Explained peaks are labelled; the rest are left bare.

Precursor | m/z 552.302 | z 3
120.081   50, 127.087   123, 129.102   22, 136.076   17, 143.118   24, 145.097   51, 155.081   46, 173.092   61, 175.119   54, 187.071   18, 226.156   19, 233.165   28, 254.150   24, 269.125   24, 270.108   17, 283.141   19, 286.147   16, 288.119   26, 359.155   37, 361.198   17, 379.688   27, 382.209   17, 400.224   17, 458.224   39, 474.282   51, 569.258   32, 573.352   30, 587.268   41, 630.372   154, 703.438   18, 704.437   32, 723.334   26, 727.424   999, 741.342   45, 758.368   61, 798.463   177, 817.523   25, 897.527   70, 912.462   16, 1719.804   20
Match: no reliable match
Precursor neutral mass: 1653.884 Da

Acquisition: The sample under study is from Pseudomonas aeruginosa BWHPSA046. Experimental condition: strain: PAO1; material: total cell lysate; extract: streptavidin enrichment of desthiobiotin-clicked proteins. Cleavage enzyme: trypsin. Instrument for these spectra: Q Exactive Plus. These are deconvoluted peaks, so an ion of higher charge, the precursor included, can appear at its 1+ m/z.